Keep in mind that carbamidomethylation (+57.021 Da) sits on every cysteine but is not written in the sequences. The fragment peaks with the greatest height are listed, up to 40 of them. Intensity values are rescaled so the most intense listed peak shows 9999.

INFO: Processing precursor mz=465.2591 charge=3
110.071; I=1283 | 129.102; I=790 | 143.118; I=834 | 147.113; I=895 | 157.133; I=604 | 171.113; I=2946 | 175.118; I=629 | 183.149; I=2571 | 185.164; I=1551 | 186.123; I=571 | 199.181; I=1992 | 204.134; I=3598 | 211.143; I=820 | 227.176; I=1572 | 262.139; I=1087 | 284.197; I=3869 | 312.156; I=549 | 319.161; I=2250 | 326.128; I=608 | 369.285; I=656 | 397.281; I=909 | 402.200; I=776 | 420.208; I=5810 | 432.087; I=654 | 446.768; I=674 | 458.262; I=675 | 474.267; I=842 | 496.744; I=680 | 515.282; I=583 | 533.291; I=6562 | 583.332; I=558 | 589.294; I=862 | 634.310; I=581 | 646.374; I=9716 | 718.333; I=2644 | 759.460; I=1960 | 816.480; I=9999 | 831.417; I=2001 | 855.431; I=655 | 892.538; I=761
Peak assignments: {"immonium H": 110.071, "a2": 157.133, "y1": 175.118, "y8++": 446.768, "y5": 583.332, "y8": 892.538}
Best match: IAAMDPVIHSALR, good, 90%
Monoisotopic mass: 1392.7548 Da
Precursor mass error: +0.5 ppm
Cleavages seen: 3 of 12
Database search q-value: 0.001
Protein match: 4'-phosphopantetheine phosphatase (PANK4, F1MLD0)
Residues: 715-727
Observed mass: 1392.755 Da

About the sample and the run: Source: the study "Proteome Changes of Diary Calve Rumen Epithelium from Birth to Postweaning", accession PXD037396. The sample was taken from Bos taurus. Sample conditions: strain: Holstein; material: rumen epithelium. Digestion protease: trypsin. Precursors were fragmented using HCD; instrument: Q Exactive HF.